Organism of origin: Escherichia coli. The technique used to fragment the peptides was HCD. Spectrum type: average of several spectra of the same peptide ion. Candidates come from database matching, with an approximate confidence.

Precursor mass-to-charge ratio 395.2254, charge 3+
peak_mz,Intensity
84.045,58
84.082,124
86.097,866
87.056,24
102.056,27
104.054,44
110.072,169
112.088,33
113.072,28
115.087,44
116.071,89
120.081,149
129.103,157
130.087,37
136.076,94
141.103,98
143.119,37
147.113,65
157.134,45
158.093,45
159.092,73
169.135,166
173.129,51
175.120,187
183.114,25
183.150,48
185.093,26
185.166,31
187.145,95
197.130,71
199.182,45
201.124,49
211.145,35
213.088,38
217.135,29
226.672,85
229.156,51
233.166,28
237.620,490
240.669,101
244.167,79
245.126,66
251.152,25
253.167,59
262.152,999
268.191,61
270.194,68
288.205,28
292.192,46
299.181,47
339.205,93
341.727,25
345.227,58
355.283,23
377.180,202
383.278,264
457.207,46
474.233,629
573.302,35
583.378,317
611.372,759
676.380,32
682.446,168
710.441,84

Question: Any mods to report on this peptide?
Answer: No reportable modification.

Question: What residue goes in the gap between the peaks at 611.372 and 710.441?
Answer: The gap equals 99.069 and corresponds to valine (V), which has a residue mass of 99.068.

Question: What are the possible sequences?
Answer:
1. IRIPMVPDSR [near certain]

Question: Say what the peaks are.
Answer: 86.097 Imm-L/I | 104.054 Imm-M | 112.088 Imm-R-17 | 158.093 y1-17 | 169.135 internal-VP-28 | 175.120 y1 | 183.150 internal-IP-28 | 185.093 internal-PD-28 | 197.130 internal-VP | 211.145 internal-IP | 213.088 internal-PD | 237.620 y4(2+) | 240.669 b4(2+) | 245.126 y2-17 | 253.167 b2-17 | 262.152 y2 | 270.194 b2 | 355.283 a3 | 377.180 y3 | 383.278 b3 | 457.207 y4-17 | 474.233 y4 | 573.302 y5 | 583.378 a5 | 611.372 b5 | 682.446 a6 | 710.441 b6

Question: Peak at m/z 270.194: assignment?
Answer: The ion observed at m/z 270.194 is b2. It represents the first 2 residues (IR), charge 1+.

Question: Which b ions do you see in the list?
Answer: b2, b3, b4, b5 and b6.

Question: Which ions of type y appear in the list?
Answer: y1, y2, y3, y4 and y5.

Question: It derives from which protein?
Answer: tRNA (cytidine(34)-2'-O)-methyltransferase (trmL, P0AGJ7), residues 120 to 129.